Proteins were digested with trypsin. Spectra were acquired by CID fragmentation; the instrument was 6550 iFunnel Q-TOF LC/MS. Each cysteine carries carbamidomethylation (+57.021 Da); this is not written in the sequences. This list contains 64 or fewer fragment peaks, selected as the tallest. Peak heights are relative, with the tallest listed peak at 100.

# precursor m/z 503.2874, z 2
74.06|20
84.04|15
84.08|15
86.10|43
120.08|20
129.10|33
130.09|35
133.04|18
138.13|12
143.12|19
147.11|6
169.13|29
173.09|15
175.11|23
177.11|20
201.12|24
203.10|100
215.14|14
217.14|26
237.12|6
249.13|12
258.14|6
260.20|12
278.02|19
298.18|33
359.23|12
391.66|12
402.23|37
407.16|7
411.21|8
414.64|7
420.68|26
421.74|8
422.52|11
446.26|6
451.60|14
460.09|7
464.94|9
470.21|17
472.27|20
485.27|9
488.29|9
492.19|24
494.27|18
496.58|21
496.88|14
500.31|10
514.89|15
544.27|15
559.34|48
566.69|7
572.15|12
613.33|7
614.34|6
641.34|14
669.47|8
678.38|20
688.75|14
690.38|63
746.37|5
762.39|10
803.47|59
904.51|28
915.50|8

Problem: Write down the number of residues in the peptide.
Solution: 9 residues in total.

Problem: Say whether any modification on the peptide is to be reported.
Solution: No, there is none to report.

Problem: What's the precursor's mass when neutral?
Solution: 1004.560 Da. Working: subtract the proton mass 1.00728 from the m/z, then multiply by 2.

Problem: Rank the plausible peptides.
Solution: TTIMLADLK 99%

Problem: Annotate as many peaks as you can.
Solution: 147.11 y1; 260.20 y2; 446.26 y4; 559.34 y5; 690.38 y6; 803.47 y7; 402.23 y7²⁺; 904.51 y8; 203.10 b2; 746.37 b7; 130.09 y1-NH3; 613.33 b6-H2O; 175.11 a2; 494.27 precursor-H2O²⁺; 215.14 internal TI; 86.10 L/I immonium